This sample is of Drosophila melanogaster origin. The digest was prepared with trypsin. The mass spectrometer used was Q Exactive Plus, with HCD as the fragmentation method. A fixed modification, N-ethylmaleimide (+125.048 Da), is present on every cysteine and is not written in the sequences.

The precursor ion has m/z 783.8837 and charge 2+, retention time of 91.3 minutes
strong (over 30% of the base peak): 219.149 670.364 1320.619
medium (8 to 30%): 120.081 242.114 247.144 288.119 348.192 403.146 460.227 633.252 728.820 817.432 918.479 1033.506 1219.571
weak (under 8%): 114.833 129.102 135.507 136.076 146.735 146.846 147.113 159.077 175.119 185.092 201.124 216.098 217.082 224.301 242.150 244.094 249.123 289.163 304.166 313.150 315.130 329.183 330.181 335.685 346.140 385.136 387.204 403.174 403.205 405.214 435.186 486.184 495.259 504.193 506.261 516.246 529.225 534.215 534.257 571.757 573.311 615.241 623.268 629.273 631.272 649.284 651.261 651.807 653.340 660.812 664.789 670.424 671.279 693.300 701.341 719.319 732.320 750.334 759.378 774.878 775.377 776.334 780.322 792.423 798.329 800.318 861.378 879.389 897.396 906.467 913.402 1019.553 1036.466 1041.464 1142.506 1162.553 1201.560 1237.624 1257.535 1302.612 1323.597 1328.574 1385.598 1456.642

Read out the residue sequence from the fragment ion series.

For precursor m/z 783.8837 and charge 2+: neutral mass 1565.753 Da.

The y series is read from the C-terminus and starts from water plus a proton (19.018):
y1 175.119: +156.101 = R
y2 289.163: +114.044 = N
y3 403.205: +114.042 = N
y4 460.227: +57.022 = G
y5 573.311: +113.084 = L/I
y6 670.364: +97.053 = P
y7 817.432: +147.068 = F
y8 918.479: +101.047 = T
y9 1033.506: +115.027 = D
y10 1162.553: +129.047 = E
y11 1219.571: +57.018 = G
y12 1320.619: +101.048 = T
Spacing between the final y ion and MH+: 246.14 = perhaps F + V (order unknown)

b ladder as read from the N-terminus, with a proton (1.007) as the base:
b2 247.144: +246.137 = perhaps F + V (order unknown)
b3 348.192: +101.048 = T
b4 405.214: +57.022 = G
b5 534.257: +129.043 = E
b6 649.284: +115.027 = D
b7 750.334: +101.050 = T
b8 897.396: +147.062 = F

So far the sequence reads (246.137 Da)TGEDTFPLGNNR, with masses in place of the unread parts. Leu and Ile weigh the same, so both are written L.

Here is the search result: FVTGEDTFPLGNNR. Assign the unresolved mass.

The gap of 246.137 is FV, calculated 246.137.
The peptide's calculated mass is 1565.747 Da.

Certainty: high, 99%
Peak labels: y6 670.364; a2 219.149; y12 1320.619; immonium F 120.081; b2 247.144; y9 1033.506; y7 817.432; y11 1219.571; y8 918.479; y4 460.227; TGED internal 403.146; TGE internal 288.119; b3 348.192; y10 1162.553; b8-H2O 879.389; y5 573.311; TG internal 159.077; b6 649.284; precursor-H2O^2+i 775.377; y12^2 660.812; y12-H2O^2 651.807; y12-H2O 1302.612; y1 175.119; y2 289.163; precursor-H2O^2 774.878; y6-NH3 653.340; b5 534.257; b7 750.334; b8 897.396; VT internal 201.124; y3 403.205; b7-H2O 732.320; a5 506.261; b6-H2O 631.272; b4 405.214; y13-H2O^2 701.341; b4-H2O 387.204; DT internal 217.082; b5-H2O 516.246; TF internal 249.123; b3-H2O 330.181; y11-H2O 1201.560